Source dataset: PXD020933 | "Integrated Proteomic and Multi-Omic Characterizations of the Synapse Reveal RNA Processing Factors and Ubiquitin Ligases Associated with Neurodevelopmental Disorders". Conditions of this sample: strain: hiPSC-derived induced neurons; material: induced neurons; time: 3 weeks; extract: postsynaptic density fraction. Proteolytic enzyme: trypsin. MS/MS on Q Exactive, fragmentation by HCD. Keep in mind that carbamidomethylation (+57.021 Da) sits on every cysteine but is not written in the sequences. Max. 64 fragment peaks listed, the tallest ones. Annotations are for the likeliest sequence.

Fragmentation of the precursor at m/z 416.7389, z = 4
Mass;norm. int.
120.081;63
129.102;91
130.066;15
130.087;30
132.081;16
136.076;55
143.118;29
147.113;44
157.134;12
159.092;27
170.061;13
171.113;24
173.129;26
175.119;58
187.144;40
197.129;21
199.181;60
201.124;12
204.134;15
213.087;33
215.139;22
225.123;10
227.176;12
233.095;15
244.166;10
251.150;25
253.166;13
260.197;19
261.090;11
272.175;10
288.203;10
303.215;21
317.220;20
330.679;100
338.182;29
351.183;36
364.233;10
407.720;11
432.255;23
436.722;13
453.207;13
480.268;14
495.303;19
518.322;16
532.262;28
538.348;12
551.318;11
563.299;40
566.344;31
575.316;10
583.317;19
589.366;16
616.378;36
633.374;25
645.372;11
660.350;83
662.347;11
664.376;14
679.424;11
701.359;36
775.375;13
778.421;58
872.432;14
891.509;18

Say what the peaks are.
{"175.119": "y1", "199.181": "a2", "227.176": "b2", "288.203": "b5-H2O^2+", "303.215": "y2", "330.679": "y5^2+", "432.255": "y3", "436.722": "y7^2+", "495.303": "int(LRPQ)", "563.299": "y4", "660.350": "y5", "775.375": "y6", "872.432": "y7"}

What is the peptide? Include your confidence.
LILRPQAPDPMEKR, almost certain

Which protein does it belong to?
Immunoglobulin superfamily containing leucine-rich repeat protein 2 (ISLR2, Q6UXK2, Homo sapiens), residues 627 to 640 (other genes whose proteins hold it: 1).

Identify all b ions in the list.
b2.

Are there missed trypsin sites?
1 missed: after K13.

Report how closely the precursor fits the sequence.
+1.5 ppm, based on a calculated m/z of 416.7383.